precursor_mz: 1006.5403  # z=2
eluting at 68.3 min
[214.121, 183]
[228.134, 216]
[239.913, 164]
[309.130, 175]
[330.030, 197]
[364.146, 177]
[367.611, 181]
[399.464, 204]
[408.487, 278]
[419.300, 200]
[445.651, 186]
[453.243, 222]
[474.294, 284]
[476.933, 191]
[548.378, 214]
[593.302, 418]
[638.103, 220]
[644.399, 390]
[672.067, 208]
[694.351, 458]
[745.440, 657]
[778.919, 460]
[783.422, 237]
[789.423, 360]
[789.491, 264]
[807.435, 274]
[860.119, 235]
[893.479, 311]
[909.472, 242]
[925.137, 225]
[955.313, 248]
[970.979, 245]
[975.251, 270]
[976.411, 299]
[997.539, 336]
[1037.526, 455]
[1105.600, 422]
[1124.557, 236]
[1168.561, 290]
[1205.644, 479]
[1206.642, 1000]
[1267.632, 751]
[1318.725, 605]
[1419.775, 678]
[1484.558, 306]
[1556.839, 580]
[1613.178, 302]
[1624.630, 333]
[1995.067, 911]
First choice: VQVEHTITEMVTGIDIVK, firm
Modifications: none
Calculated mass: 2011.0660 Da
Share of listed intensity explained: 47%
Protein match: Pyruvate carboxylase (pycA, A0A0H3JRU9)
Location: 295-312
Observed mass: 2011.066 Da
Fragment matches:
  1267.63 b(11)+
  1419.78 y(13)+
  745.44 y(7)+
  1318.73 y(12)+
  1556.84 y(14)+
  1205.64 y(11)+
  778.92 y(14)++
  694.35 b(6)+
  1037.53 b(9)+
  593.30 b(5)+
  644.40 y(6)+
  789.42 b(7)-H2O+
  997.54 parent-H2O++
  1168.56 b(10)+
  474.29 y(4)+
  807.44 b(7)+
  453.24 int HTIT
  228.13 b(2)+

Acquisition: The sample comes from Staphylococcus aureus. Sample details: extract: insoluble protein fraction, trypsin digest. Peptides were generated by digestion with trypsin. Mass spectrometer: Q Exactive.